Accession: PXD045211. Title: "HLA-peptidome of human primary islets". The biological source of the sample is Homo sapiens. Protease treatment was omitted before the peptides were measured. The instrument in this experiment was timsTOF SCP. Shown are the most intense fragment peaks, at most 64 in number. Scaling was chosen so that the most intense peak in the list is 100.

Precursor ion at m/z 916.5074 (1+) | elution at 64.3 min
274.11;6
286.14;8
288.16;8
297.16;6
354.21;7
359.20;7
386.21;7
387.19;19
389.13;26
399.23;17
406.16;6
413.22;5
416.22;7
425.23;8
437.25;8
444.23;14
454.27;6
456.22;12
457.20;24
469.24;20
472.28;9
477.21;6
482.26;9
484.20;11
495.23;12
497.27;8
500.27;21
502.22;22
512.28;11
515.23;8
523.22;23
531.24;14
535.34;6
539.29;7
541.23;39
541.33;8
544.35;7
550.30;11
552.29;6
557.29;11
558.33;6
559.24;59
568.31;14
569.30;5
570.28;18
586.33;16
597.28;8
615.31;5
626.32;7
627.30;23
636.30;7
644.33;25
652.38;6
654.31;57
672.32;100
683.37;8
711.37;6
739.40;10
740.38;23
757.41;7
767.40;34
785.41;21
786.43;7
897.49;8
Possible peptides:
* EEKDGLLL (prob. 75%)
* GLDTGDLLL (prob. 10%)
Measured neutral mass: 915.500 Da
Fragment assignments for the first candidate: b6 672.32, b5 559.24, b6-H2O 654.31, b5-H2O 541.23, b7-H2O 767.40, a6 644.33, b4 502.22, b7 785.41, b3 387.19, DGLL internal 399.23, a5 531.24, b4-H2O 484.20, DGL internal 286.14, a3 359.20, a7 757.41